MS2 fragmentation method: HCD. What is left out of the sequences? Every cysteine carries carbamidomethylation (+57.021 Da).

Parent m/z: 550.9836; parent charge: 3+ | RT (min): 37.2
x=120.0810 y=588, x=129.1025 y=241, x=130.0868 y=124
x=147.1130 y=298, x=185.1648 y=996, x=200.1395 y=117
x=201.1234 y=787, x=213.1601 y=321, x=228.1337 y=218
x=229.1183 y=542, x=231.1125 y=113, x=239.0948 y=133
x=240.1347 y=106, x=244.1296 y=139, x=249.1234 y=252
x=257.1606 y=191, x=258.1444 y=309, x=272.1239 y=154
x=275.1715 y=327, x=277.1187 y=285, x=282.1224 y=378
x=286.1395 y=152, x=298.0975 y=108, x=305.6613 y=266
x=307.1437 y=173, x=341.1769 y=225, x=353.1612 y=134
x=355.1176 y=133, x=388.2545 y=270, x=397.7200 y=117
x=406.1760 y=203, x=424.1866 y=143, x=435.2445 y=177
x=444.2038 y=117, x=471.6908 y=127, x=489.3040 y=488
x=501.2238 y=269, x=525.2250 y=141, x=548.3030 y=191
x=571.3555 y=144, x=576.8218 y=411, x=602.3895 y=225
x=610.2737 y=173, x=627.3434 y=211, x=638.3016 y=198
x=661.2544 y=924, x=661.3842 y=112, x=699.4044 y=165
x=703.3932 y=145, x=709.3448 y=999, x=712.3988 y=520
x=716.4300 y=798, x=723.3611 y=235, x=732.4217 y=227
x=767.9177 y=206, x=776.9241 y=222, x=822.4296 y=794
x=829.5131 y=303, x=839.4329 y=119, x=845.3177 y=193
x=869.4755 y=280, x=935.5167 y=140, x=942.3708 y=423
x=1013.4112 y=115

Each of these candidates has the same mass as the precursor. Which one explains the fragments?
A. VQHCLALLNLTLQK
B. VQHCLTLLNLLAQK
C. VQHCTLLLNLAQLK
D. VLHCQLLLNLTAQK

Answer A: VQHCLALLNLTLQK. The b and y ion matches total 13 for A, 6 for B, 5 for C and 5 for D.

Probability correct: 99%
Peak labels: 147.1130 -> y1; 275.1715 -> y2; 388.2545 -> y3; 489.3040 -> y4; 602.3895 -> y5; 716.4300 -> y6; 829.5131 -> y7; 228.1337 -> b2; 525.2250 -> b4; 638.3016 -> b5; 709.3448 -> b6; 822.4296 -> b7; 935.5167 -> b8; 129.1025 -> y1-H2O; 130.0868 -> y1-NH3; 257.1606 -> y2-H2O; 258.1444 -> y2-NH3; 699.4044 -> y6-NH3; 767.9177 -> y13-NH3++; 200.1395 -> a2